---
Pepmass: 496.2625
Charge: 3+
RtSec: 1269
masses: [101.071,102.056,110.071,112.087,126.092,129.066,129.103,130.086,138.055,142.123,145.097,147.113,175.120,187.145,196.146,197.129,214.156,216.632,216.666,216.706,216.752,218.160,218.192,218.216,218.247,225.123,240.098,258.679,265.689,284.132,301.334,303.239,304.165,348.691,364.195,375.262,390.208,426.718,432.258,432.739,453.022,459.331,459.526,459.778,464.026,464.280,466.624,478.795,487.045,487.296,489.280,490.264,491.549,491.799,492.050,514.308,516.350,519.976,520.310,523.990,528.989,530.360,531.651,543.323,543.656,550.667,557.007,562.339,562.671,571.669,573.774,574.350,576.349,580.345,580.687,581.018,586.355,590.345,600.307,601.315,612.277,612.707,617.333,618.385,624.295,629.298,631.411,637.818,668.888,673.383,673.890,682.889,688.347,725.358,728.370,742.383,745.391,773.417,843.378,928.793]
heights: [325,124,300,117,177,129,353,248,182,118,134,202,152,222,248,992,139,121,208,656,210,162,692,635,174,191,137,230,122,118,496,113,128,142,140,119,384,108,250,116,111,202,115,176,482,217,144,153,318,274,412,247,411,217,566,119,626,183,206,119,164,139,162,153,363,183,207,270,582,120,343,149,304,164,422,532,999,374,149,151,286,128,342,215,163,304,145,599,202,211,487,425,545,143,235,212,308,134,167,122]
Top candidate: QQRDTIQQVSQR, 0.90
Chemical formula: C59H103N23O22; Explained intensity: 14%; Bonds covered: 6 of 11; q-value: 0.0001; From protein: Oxidation resistance protein 1 (Oxr1, Q4KMM3); Observed mass: 1485.766 Da; Stretches of unproven order: Q1-T5, S10-Q11
Fragment annotation:
* 175.120 = y1
* 390.208 = y3
* 489.280 = y4
* 617.333 = y5
* 745.391 = y6
* 629.298 = b5
* 742.383 = b6
* 600.307 = y5-NH3
* 728.370 = y6-NH3
* 364.195 = y6-H2O(2+)
* 240.098 = b2-NH3
* 612.277 = b5-NH3
* 725.358 = b6-NH3
* 426.718 = b7-H2O(2+)
* 101.071 = a1
* 112.087 = immonium R-NH3

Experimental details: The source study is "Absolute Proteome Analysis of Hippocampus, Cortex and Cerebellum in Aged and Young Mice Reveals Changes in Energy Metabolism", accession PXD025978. Sample species: Mus musculus. Label-free total protein approach proteomics comparing young (1 month) and aged (22 month) mouse brains. Hippocampus, frontal cortex and cerebellum from five animals per age group were analysed to assess age-related changes in energy metabolism and neurotransmission proteins. Conditions of this sample: strain: C57BL/10J; extract: SDS lysate, MED FASP LysC and trypsin digest. Proteins were digested with trypsin. Spectra were recorded on Q Exactive HF using HCD fragmentation.